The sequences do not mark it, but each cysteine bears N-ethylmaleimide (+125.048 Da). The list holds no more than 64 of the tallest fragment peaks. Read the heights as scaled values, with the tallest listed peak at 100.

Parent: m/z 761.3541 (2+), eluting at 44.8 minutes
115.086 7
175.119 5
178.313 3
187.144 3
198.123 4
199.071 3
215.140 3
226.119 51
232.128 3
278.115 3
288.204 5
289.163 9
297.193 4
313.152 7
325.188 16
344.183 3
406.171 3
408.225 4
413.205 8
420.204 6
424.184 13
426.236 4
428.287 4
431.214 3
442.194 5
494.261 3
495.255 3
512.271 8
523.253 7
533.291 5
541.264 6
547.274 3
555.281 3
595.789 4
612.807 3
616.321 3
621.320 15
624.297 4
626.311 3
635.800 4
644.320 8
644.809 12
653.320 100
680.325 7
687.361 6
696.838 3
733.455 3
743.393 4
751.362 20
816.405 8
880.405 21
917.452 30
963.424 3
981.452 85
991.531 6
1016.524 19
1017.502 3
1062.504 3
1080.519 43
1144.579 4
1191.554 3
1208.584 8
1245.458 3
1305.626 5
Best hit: ESPQVTEAM(ox)LMNR, 99%
Explained intensity: 84% | Bond coverage: 12 of 12 | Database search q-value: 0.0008 | Measured neutral mass: 1520.694 Da | Stretches of unproven order: none
Peak annotations:
115.086 7 none
175.119 5 y1+
178.313 3 none
187.144 3 none
198.123 4 int. PQ-CO
199.071 3 b2-H2O+
215.140 3 none
226.119 51 int. PQ
232.128 3 none
278.115 3 none
288.204 5 none
289.163 9 y2+
297.193 4 none
313.152 7 int. SPQ
325.188 16 int. PQV
344.183 3 none
406.171 3 none
408.225 4 none
413.205 8 none
420.204 6 y3+
424.184 13 b4-H2O+
426.236 4 int. PQVT
428.287 4 none
431.214 3 none
442.194 5 b4+
494.261 3 none
495.255 3 none
512.271 8 none
523.253 7 b5-H2O+
533.291 5 y4+
541.264 6 b5+
547.274 3 none
555.281 3 int. PQVTE
595.789 4 y10-H2O++
612.807 3 none
616.321 3 none
621.320 15 y11-CH4SO++
624.297 4 b6-H2O+
626.311 3 none
635.800 4 none
644.320 8 y11-H2O++
644.809 12 y11-NH3++
653.320 100 y11++
680.325 7 y5+
687.361 6 y6-CH4SO+
696.838 3 y12++
733.455 3 none
743.393 4 none
751.362 20 y6+
816.405 8 y7-CH4SO+
880.405 21 y7+
917.452 30 y8-CH4SO+
963.424 3 none
981.452 85 y8+
991.531 6 none
1016.524 19 y9-CH4SO+
1017.502 3 none
1062.504 3 y9-H2O+
1080.519 43 y9+
1144.579 4 y10-CH4SO+
1191.554 3 y10-NH3+
1208.584 8 y10+
1245.458 3 none
1305.626 5 y11+

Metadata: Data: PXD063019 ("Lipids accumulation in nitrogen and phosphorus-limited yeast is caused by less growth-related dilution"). The study covers Yarrowia lipolytica and Rhodotorula toruloides. Recorded for this sample: strain: IFO0880; material: cells; method: label-free data-dependent acquisition, Orbitrap Fusion Lumos. enzyme=trypsin. The data were collected using HCD fragmentation.